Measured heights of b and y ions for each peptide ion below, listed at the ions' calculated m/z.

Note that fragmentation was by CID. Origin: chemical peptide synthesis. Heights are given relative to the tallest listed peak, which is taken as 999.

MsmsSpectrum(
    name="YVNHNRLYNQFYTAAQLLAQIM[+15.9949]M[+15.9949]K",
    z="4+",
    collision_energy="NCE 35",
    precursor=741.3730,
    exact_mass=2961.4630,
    peak_list={294.148: (30, "y2+"), 299.828: (20, "b7+++"), 314.646: (10, "b5++"), 341.667: (20, "y5++"), 377.182: (80, "b3+"), 433.727: (60, "y7++"), 434.883: (10, "b10+++"), 441.184: (170, "y3+"), 483.906: (20, "b11+++"), 490.269: (50, "y8++"), 514.241: (20, "b4+"), 530.770: (40, "b8++"), 538.260: (20, "b12+++"), 554.268: (190, "y4+"), 571.943: (50, "b13+++"), 587.791: (30, "b9++"), 589.817: (190, "y10++"), 595.622: (90, "b14+++"), 619.301: (260, "b15+++"), 625.336: (60, "y11++"), 628.284: (80, "b5+"), 651.821: (60, "b10++"), 661.987: (190, "b16+++"), 675.860: (140, "y12++"), 682.326: (270, "y5+"), 699.682: (450, "b17+++"), 725.355: (440, "b11++"), 753.363: (370, "y6+"), 757.391: (20, "y13++"), 761.055: (160, "b19+++"), 779.069: (70, "y19+++"), 784.385: (40, "b6+"), 803.741: (80, "b20+++"), 806.886: (120, "b12++"), 817.084: (30, "y20+++"), 830.925: (40, "y14++"), 841.436: (240, "b21+++"), 857.410: (130, "b13++"), 862.770: (40, "y21+++"), 866.447: (280, "y7+"), 890.448: (90, "b22+++"), 892.929: (300, "b14++"), 894.955: (40, "y15++"), 897.469: (60, "b7+"), 900.784: (40, "y22+++"), 928.447: (240, "b15++"), 933.807: (60, "y23+++"), 939.460: (150, "b23+++"), 951.976: (30, "y16++"), 979.531: (120, "y8+"), 992.477: (999, "b16++"), 1033.508: (30, "y17++"), 1049.019: (629, "b17++"), 1060.532: (30, "b8+"), 1105.561: (120, "b18++"), 1107.590: (20, "y9+"), 1141.079: (70, "b19++"), 1168.100: (20, "y19++"), 1205.109: (110, "b20++")}
)

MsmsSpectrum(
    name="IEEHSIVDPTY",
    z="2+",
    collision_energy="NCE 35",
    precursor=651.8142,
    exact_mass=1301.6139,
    peak_list={243.134: (10, "b2+"), 283.129: (80, "y2+"), 355.179: (10, "b6++"), 380.182: (430, "y3+"), 495.209: (390, "y4+"), 509.235: (30, "b4+"), 561.277: (759, "b10++"), 594.277: (70, "y5+"), 595.272: (30, "y10++"), 596.267: (40, "b5+"), 707.361: (20, "y6+"), 709.352: (120, "b6+"), 794.393: (20, "y7+"), 808.420: (729, "b7+"), 923.447: (999, "b8+"), 1020.500: (40, "b9+"), 1060.495: (20, "y9+"), 1121.547: (110, "b10+")}
)

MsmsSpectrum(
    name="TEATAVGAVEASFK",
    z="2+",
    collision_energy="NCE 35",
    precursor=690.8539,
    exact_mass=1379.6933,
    peak_list={231.098: (50, "b2+"), 294.181: (170, "y2+"), 302.135: (60, "b3+"), 376.203: (40, "y7++"), 381.213: (110, "y3+"), 403.182: (50, "b4+"), 452.250: (110, "y4+"), 454.248: (50, "y9++"), 474.219: (120, "b5+"), 540.290: (30, "y11++"), 573.288: (270, "b6+"), 575.809: (140, "y12++"), 581.293: (200, "y5+"), 630.309: (90, "b7+"), 640.330: (130, "y13++"), 680.361: (100, "y6+"), 701.346: (50, "b8+"), 751.398: (150, "y7+"), 800.415: (100, "b9+"), 808.420: (999, "y8+"), 907.488: (450, "y9+"), 929.457: (70, "b10+"), 978.525: (160, "y10+"), 1000.495: (80, "b11+"), 1079.573: (110, "y11+"), 1087.527: (140, "b12+"), 1150.610: (160, "y12+"), 1234.595: (40, "b13+")}
)

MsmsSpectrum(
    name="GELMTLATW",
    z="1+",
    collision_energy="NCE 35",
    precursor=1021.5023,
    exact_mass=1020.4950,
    peak_list={300.155: (33, "b3+"), 431.196: (16, "b4+"), 490.266: (49, "y4+"), 532.244: (65, "b5+"), 591.314: (65, "y5+"), 645.328: (344, "b6+"), 716.365: (573, "b7+"), 722.354: (33, "y6+"), 817.412: (999, "b8+"), 835.438: (98, "y7+")}
)

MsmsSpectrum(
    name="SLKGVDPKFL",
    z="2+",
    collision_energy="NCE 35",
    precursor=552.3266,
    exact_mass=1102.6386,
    peak_list={201.123: (10, "b2+"), 279.170: (80, "y2+"), 329.218: (20, "b3+"), 386.240: (30, "b4+"), 407.265: (10, "y3+"), 413.245: (20, "b8++"), 452.269: (90, "y8++"), 485.308: (60, "b5+"), 486.779: (150, "b9++"), 504.318: (899, "y4+"), 508.811: (20, "y9++"), 600.335: (999, "b6+"), 619.345: (40, "y5+"), 775.435: (100, "y7+"), 825.483: (170, "b8+"), 903.530: (30, "y8+")}
)

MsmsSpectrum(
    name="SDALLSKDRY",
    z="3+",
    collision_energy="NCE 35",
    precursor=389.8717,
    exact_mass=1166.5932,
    peak_list={182.081: (100, "y1+"), 203.066: (160, "b2+"), 227.108: (20, "y3++"), 274.103: (30, "b3+"), 291.156: (20, "y4++"), 334.672: (50, "y5++"), 338.182: (20, "y2+"), 358.203: (20, "b7++"), 391.214: (20, "y6++"), 447.756: (150, "y7++"), 453.209: (20, "y3+"), 483.274: (999, "y8++"), 493.767: (40, "b9++"), 540.788: (290, "y9++"), 581.304: (110, "y4+"), 668.336: (10, "y5+")}
)